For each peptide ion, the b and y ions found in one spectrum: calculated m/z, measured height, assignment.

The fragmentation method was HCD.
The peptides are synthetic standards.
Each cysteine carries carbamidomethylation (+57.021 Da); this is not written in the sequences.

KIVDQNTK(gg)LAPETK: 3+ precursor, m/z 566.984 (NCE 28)
147.113	8	y_1
237.632	2	y_4++
242.186	7	b_2
248.160	39	y_2
329.692	1	y_6++
341.255	15	b_3
349.695	1	b_6++
377.203	6	y_3
400.219	3	b_7++
450.761	13	y_7++
456.282	16	b_4
474.256	100	y_4
501.285	21	y_8++
521.288	12	b_8++
545.293	75	y_5
577.830	6	b_9++
584.340	9	b_5
613.349	13	b_10++
622.336	8	y_10++
658.377	94	y_6
679.849	10	y_11++
698.383	17	b_6
726.396	7	b_12++
729.383	23	y_12++
776.920	5	b_13++
785.925	13	y_13++
799.431	19	b_7
900.515	17	y_7
1001.563	6	y_8
1041.569	3	b_8
1115.605	3	y_9
1225.690	3	b_10
1358.691	2	y_11

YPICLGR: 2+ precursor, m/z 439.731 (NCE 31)
175.119	7	y_1
232.140	6	y_2
261.123	11	b_2
309.673	3	y_5++
345.224	12	y_3
358.200	100	y_6++
374.207	1	b_3
505.255	86	y_4
618.339	74	y_5
715.392	49	y_6

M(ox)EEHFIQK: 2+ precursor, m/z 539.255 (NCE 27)
147.113	92	y_1
275.171	53	y_2
277.085	40	b_2
336.695	5	y_5++
345.631	4	b_5++
388.255	33	y_3
401.216	17	y_6++
402.173	7	b_6++
406.128	33	b_3
465.738	8	y_7++
466.203	22	b_7++
535.324	52	y_4
543.187	36	b_4
672.383	64	y_5
690.255	60	b_5
801.425	60	y_6
803.339	100	b_6
930.468	19	y_7
931.398	78	b_7

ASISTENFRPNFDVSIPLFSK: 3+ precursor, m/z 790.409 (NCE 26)
147.113	2	y_1
159.076	9	b_2
234.145	5	y_2
272.160	6	b_3
359.193	9	b_4
381.213	5	y_3
591.350	35	y_5
682.366	5	y_12++
704.434	3	y_6
740.347	1	b_13++
760.417	12	y_13++
791.466	12	y_7
833.951	13	y_14++
890.535	6	y_8
890.973	26	y_15++
955.494	31	y_16++
1005.562	4	y_9
1006.018	42	y_17++
1049.534	100	y_18++
1106.076	10	y_19++
1149.592	1	y_20++
1152.630	1	y_10
1363.726	3	y_12